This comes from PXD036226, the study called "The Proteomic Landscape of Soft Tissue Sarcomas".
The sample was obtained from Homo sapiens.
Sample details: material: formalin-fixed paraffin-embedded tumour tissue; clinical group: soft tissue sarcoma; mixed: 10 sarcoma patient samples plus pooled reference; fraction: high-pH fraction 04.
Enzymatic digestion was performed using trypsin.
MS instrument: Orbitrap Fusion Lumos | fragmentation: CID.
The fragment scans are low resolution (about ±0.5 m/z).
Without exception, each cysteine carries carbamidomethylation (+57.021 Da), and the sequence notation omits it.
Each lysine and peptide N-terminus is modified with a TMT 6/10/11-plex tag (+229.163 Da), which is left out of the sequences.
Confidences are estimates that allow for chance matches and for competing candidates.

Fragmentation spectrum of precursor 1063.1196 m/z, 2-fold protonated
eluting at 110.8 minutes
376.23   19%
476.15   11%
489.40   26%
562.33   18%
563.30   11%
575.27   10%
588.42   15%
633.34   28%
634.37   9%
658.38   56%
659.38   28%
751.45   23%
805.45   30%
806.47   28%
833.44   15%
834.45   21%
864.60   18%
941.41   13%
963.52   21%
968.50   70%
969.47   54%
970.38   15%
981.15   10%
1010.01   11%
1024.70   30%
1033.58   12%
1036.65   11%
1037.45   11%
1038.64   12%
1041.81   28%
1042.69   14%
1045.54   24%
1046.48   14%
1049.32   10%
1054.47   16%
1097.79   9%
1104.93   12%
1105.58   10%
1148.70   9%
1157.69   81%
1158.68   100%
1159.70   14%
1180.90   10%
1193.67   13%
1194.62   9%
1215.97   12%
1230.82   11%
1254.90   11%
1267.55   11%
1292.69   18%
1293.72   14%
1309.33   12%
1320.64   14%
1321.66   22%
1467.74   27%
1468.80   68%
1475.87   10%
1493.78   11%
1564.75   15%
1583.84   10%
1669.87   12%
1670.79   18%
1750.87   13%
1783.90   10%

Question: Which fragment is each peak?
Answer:
  1157.69 y9
  968.50 b6
  658.38 b4
  969.47 b6 M+1
  805.45 b5
  659.38 b4 M+1
  633.34 y3
  1467.74 y11
  376.23 y1
  562.33 y2
  1292.69 b10
  833.44 y5
  1320.64 y10
  1293.72 b10 M+1
  1193.67 b9
  1669.87 y13
  1194.62 b9 M+1
  634.37 y3 M+1

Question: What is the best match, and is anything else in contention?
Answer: LISDFYPGAVTVAWK
Probability correct: 0.99